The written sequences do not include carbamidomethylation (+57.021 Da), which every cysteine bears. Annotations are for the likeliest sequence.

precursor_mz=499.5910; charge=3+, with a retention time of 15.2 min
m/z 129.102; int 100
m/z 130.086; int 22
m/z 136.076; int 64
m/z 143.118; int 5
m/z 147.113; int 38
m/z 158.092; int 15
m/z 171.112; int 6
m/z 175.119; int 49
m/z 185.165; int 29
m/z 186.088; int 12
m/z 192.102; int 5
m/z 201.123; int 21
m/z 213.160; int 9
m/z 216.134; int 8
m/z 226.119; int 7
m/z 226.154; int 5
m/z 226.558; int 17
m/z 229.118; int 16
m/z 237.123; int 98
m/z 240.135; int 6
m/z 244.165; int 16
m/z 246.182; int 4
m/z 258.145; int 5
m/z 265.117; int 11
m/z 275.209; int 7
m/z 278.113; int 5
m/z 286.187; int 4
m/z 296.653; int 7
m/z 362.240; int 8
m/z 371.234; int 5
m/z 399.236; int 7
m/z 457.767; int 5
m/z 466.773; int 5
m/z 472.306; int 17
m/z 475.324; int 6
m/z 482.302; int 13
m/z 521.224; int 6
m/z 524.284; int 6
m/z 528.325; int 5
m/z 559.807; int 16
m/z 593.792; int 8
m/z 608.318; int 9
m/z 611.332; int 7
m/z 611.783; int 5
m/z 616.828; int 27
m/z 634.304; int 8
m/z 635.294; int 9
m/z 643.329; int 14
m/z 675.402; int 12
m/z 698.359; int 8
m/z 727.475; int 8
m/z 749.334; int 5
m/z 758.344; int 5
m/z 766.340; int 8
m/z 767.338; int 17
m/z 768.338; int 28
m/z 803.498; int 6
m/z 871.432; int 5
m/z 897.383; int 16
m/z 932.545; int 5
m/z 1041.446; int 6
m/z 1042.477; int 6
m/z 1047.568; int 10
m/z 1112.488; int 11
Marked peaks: [(129.102, "y1-H2O"), (130.086, "y1-NH3"), (136.076, "Y immonium"), (147.113, "y1"), (237.123, "a2"), (265.117, "b2"), (275.209, "y2"), (362.240, "y3"), (457.767, "y8-H2O++"), (466.773, "y8++"), (475.324, "y4"), (524.284, "y9++"), (559.807, "y10++"), (608.318, "y11-NH3++"), (611.783, "b11++"), (616.828, "y11++"), (675.402, "y6"), (698.359, "y12++"), (803.498, "y7"), (932.545, "y8"), (1047.568, "y9")]
ID: TYNADEKAEISKK [firm, 99%]
PTMs: none
Theoretical neutral mass: 1495.7518 Da
Mass error: -0.4 ppm
Intensity explained: 50%
Cleavages seen: 11 of 12
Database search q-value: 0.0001
Source protein: Protein-export membrane protein SecF (secF, H9UE73)
Organism: Fervidobacterium pennivorans
Precursor neutral mass: 1495.751 Da
Order not shown by the fragments: A8-E9

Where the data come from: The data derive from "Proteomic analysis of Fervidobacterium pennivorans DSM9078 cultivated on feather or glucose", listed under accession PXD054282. The sample comes from Fervidobacterium pennivorans DSM 9078. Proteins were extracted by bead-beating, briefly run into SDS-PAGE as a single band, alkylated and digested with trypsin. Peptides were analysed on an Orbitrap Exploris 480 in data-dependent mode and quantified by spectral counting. Recorded for this sample: strain: DSM 9078; genome: CP003260. Peptides were generated by digestion with trypsin. The experiment used Orbitrap Exploris 480 as its mass spectrometer.